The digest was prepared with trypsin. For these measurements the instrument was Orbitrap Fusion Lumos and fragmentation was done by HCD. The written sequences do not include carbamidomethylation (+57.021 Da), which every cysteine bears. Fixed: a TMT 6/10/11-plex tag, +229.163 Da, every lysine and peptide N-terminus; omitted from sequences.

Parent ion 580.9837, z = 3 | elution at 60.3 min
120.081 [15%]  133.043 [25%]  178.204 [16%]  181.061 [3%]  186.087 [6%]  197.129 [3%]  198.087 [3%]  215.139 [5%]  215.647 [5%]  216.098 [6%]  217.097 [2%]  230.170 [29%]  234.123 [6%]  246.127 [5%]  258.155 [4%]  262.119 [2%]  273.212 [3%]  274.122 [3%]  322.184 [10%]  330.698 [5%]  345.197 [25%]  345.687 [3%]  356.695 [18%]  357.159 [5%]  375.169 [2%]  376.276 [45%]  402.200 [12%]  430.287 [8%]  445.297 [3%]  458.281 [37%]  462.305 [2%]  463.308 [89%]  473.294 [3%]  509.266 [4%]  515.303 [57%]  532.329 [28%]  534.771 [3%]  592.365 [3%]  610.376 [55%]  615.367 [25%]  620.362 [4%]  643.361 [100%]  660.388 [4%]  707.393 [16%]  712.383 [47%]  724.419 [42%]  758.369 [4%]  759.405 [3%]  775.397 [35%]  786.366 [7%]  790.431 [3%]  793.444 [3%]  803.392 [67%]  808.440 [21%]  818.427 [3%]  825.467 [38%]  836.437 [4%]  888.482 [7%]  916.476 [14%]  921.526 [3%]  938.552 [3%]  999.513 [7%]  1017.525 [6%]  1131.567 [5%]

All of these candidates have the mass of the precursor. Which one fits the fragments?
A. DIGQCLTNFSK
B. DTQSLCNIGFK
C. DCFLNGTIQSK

It's A: DIGQCLTNFSK.

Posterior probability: 0.99
Matched peaks: 376.276 y1, 463.308 y2, 610.376 y3, 724.419 y4, 825.467 y5, 938.552 y6, 345.197 b1, 458.281 b2, 515.303 b3, 643.361 b4, 803.392 b5, 916.476 b6, 1017.525 b7, 1131.567 b8, 445.297 y2-H2O, 592.365 y3-H2O, 707.393 y4-NH3, 808.440 y5-NH3, 921.526 y6-NH3, 786.366 b5-NH3, 999.513 b7-H2O, 430.287 a2, 615.367 a4, 775.397 a5, 888.482 a6, 186.087 int GQ, 197.129 int LT-H2O, 198.087 int TN-H2O, 215.139 int LT, 216.098 int TN, 234.123 int NF-CO, 246.127 int CL-CO, 262.119 int NF, 274.122 int CL, 357.159 int CLT-H2O, 375.169 int CLT, 120.081 immonium F, 133.043 immonium C(cam), 230.170 cleaved tag